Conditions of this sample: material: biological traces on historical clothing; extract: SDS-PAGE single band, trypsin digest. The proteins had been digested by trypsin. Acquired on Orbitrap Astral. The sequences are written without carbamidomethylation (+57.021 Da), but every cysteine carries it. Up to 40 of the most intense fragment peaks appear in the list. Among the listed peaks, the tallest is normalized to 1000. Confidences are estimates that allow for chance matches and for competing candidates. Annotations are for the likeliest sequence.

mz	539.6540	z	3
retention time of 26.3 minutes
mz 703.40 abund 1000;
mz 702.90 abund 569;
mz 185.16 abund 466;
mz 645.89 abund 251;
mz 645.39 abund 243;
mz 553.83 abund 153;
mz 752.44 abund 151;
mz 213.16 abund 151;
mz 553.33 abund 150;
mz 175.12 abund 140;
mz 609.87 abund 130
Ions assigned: y1 +R 175.12; y10++ 553.33; y11++ +L 609.87; y12++ +A 645.39; y13++ +D 702.90; y14++ +V 752.44; b2 +LV 213.16; a2 185.16; y10++ M+1 553.83; y12++ M+1 645.89
Candidate sequences:
  LVDALGLPRPAPLER: 0.65
  LVDAIGLPRPAPLER: 0.25
Measured neutral mass: 1615.940 Da